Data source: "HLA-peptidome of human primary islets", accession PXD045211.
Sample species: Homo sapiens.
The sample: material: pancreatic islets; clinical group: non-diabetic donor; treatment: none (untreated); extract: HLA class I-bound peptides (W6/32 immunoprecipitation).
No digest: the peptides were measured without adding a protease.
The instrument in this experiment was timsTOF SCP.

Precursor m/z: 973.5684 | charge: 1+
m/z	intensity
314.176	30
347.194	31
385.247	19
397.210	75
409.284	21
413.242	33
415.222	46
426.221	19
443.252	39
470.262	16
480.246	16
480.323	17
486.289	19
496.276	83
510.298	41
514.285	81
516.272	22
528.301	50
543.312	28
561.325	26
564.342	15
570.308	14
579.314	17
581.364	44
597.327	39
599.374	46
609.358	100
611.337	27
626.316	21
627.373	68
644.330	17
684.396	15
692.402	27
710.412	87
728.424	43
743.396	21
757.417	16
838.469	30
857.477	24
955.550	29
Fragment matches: {"347.194": "y3", "561.325": "y5", "413.242": "b4", "514.285": "b5", "627.373": "b6", "728.424": "b7", "443.252": "y4-NH3", "543.312": "y5-H2O", "743.396": "y7-H2O", "857.477": "y8-NH3", "496.276": "b5-H2O", "609.358": "b6-H2O", "710.412": "b7-H2O", "838.469": "b8-H2O", "385.247": "a4", "486.289": "a5", "599.374": "a6", "955.550": "precursor-H2O", "314.176": "int LAE", "415.222": "int LAET"}
Matches:
- VLAETLTQV - strong, 85%
- EVLATITLN - very weak, 5%
- AVLETITNI - very weak, 5%
Precursor mass error: +12.3 ppm
Intensity explained: 63%
Cleavages seen: 4 of 8
Precursor neutral mass: 972.561 Da